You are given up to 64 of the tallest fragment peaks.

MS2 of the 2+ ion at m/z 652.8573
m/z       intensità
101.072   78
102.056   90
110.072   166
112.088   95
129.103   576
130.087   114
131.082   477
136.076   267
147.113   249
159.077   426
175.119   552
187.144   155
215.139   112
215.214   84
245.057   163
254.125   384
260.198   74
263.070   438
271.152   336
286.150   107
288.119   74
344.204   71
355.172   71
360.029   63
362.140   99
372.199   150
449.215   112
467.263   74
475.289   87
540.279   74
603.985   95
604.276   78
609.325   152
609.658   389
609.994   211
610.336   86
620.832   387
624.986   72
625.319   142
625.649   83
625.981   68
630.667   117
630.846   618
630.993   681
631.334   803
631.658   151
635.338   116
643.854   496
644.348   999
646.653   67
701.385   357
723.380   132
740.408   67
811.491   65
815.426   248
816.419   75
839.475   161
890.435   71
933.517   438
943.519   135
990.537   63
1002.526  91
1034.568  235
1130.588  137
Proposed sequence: NRTPLGTVYQR
Certainty: 99%
Monoisotopic mass: 1303.6997 Da
Error: +0.3 ppm
Intensity explained: 36%
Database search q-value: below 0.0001
Protein match: Imm downregulated 23 (Esi_0085_0010, D7G7Q2)
Organism: Ectocarpus siliculosus
Observed mass: 1303.700 Da
Residues whose order the peaks leave open: N1-R2, P4-L5, G6-T7, Y9-Q10
Labelled peaks: 101.07 (immonium Q), 112.09 (immonium R-NH3), 136.08 (immonium Y), 175.12 (y1), 254.13 (b2-NH3), 271.15 (b2), 286.15 (y2-NH3), 344.20 (a3), 355.17 (b3-NH3), 372.20 (b3), 449.22 (y3-NH3), 467.26 (y8++), 643.85 (precursor-H2O++), 644.35 (precursor-NH3++), 723.38 (y6), 740.41 (b7), 839.48 (b8), 933.52 (y8), 1034.57 (y9), 1130.59 (b10)

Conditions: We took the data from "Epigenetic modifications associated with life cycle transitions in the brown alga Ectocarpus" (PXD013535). The sample was obtained from Ectocarpus siliculosus. Recorded for this sample: strain: Ec32; material: histones from isolated nuclei; extract: acid-extracted histones, SDS-PAGE gel band, protease digest. Proteins were cut into peptides with trypsin. Acquisition details: instrument Q Exactive HF-X, fragmentation HCD.